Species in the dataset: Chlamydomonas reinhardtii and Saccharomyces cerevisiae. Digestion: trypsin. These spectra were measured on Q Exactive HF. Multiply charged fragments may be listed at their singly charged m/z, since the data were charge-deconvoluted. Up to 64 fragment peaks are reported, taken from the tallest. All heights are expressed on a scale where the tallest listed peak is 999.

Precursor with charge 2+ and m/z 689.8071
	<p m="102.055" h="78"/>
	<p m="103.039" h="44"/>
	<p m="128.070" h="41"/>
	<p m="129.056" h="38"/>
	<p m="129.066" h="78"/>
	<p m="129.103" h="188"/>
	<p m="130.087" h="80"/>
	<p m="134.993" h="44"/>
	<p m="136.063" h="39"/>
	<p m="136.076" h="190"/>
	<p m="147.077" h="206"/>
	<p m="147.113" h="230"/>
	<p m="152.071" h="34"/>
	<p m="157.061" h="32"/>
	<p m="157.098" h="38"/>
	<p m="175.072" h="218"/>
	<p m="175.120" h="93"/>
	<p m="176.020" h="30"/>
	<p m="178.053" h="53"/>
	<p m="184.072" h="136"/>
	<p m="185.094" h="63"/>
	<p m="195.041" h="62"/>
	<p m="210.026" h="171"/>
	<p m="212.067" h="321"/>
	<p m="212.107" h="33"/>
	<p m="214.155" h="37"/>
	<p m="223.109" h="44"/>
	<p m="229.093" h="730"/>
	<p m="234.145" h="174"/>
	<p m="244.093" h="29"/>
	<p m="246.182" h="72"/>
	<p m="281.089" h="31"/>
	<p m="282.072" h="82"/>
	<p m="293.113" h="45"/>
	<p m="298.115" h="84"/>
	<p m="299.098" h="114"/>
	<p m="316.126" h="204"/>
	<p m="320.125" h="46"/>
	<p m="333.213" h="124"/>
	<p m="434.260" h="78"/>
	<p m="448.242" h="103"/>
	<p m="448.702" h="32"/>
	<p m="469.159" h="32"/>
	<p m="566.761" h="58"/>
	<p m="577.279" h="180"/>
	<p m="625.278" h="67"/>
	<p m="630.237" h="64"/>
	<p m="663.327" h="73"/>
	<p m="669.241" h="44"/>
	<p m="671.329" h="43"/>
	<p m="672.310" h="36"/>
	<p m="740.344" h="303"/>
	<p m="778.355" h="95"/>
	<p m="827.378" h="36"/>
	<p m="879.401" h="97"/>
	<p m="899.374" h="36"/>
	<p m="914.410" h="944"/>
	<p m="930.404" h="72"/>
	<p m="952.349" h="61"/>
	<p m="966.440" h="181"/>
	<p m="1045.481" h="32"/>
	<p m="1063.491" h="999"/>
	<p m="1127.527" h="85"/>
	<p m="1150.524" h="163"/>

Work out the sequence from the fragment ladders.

For the precursor at m/z 689.8071 in charge state 2+, the neutral mass is 1377.600 Da.

Start at 19.018 (water plus a proton) and follow the y series from the C-terminus:
y1 147.113: +128.095 = K
y2 234.145: +87.032 = S
y4 434.260: +200.115 = possibly L/I + S, or T + V (order not shown)
y6 663.327: +229.067 = possibly D + N (order not shown)
y7 778.355: +115.028 = D
y8 879.401: +101.046 = T
y9 966.440: +87.039 = S
y10 1063.491: +97.051 = P
y11 1150.524: +87.033 = S
The last y ion falls 228.08 short of MH+, which corresponds to possibly M + P, or N + N (order not shown)

Start at 1.007 (a proton) and follow the b series from the N-terminus:
b2 229.093: +228.086 = possibly M + P, or N + N (order not shown)
b3 316.126: +87.033 = S

What the steps support is [gap 228.086]SPSTD[gap 229.067][gap 200.115]SK; they leave the rest open.

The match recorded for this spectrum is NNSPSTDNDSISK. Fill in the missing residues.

228.086: NN, 228.086 by calculation
229.067: ND, 229.070 by calculation
200.115: SI, 200.116 by calculation
Peptide mass: 1377.601 Da (calculated).

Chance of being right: 0.99
Identified fragments: y1 at 147.11, y2 at 234.15, y4 at 434.26, y6 at 663.33, y7 at 778.36, y8 at 879.40, y9 at 966.44, y10 at 1063.49, y11 at 1150.52, b2 at 229.09, b3 at 316.13, y1-H2O at 129.10, y1-NH3 at 130.09, y10-H2O at 1045.48, y11-H2O^2 at 566.76, b2-NH3 at 212.07, b3-H2O at 298.12, b3-NH3 at 299.10, internal-SP-CO at 157.10, internal-SP at 185.09, internal-PSTDND at 630.24